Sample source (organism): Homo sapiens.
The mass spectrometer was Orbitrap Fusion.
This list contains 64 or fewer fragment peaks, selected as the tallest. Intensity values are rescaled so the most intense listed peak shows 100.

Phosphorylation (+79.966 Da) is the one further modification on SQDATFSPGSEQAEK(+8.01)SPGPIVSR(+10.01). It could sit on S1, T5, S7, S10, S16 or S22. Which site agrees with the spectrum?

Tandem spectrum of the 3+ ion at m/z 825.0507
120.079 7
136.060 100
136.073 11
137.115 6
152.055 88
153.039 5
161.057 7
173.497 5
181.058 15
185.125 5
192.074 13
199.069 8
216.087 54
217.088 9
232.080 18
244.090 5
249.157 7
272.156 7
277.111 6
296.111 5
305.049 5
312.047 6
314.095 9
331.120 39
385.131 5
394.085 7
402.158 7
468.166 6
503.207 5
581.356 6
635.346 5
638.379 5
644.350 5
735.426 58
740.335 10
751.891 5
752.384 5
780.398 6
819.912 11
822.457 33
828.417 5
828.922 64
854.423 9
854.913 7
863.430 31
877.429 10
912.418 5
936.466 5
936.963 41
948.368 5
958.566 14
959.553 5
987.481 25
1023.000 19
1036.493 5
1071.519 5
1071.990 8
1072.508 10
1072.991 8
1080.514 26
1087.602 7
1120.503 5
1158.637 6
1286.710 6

Looking at b5 at 503.207 and y17²⁺ at 912.418, the match is with S7, not with T5. Localization to S7 is in line with y14²⁺ at 751.891, y15²⁺ at 780.398 and y16²⁺ at 828.922; localization to S10 is not. Localization to S7 is in line with b3 at 331.120, b4 at 402.158 and y20²⁺ at 1071.990; localization to S1 is not. The site is S7, that is, SQDATFS(+79.97)PGSEQAEK(+8.01)SPGPIVSR(+10.01).

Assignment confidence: 0.99
Marked peaks: 120.079 is F immonium, 185.125 is y1, 199.069 is b2-NH3, 244.090 is int. QD, 272.156 is y2, 314.095 is b3-NH3, 331.120 is b3, 385.131 is b4-NH3, 402.158 is b4, 503.207 is b5, 581.356 is y5, 635.346 is y12-NH3²⁺, 638.379 is y6, 735.426 is y7, 751.891 is y14²⁺, 752.384 is y14²⁺+i, 780.398 is y15²⁺, 819.912 is y16-H2O²⁺, 822.457 is y8, 828.922 is y16²⁺, 863.430 is y17-H3PO4²⁺, 912.418 is y17²⁺, 936.963 is y18-H3PO4²⁺, 958.566 is y9, 987.481 is y19-H3PO4²⁺, 1023.000 is y20-H3PO4²⁺, 1036.493 is y19²⁺, 1071.990 is y20²⁺, 1072.508 is y20²⁺+i, 1080.514 is y21-H3PO4²⁺, 1087.602 is y10, 1120.503 is y21-H2O²⁺, 1158.637 is y11, 1286.710 is y12